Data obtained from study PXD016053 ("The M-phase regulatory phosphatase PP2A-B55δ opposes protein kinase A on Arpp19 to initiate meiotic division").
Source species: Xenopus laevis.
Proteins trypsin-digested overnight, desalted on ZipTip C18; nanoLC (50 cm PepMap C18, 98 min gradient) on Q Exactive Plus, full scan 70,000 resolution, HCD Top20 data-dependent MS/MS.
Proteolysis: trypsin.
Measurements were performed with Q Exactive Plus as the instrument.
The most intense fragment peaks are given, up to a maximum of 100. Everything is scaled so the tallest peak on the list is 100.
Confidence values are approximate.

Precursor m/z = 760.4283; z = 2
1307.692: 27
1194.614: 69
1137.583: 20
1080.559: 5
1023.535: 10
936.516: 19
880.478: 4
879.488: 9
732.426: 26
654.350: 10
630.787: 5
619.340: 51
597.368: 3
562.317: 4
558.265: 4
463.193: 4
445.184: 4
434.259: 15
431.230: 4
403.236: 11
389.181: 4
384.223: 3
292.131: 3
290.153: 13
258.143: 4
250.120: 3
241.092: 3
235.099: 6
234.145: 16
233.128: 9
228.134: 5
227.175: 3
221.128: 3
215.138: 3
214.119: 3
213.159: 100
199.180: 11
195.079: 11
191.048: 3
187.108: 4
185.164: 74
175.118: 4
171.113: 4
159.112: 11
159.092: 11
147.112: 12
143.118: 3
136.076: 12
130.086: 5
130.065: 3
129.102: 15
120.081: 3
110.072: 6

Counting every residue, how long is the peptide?
The peptide is 16 residues long.

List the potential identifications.
VLIGGGSGFIGQSLSK (very high)

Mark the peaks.
ion	m/z
y_1	147.112
y_2	234.145
y_4	434.259
y_5	562.317
y_6	619.340
y_7	732.426
y_8	879.488
y_9	936.516
y_10	1023.535
y_11	1080.559
y_12	1137.583
y_13	1194.614
y_14	1307.692
y_14++	654.350
b_2	213.159
y_1-H2O	129.102
y_1-NH3	130.086
a_2	185.164
int(IG-CO)	143.118
int(IG)	171.113
int(LI-CO)	199.180
int(LI)	227.175
int(IGG)	228.134
int(SGF)	292.131
immonium F	120.081

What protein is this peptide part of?
Epimerase family protein SDR39U1 (XELAEV_18010298mg, A0A974DTY2), residues 3 to 18.

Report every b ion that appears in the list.
b2.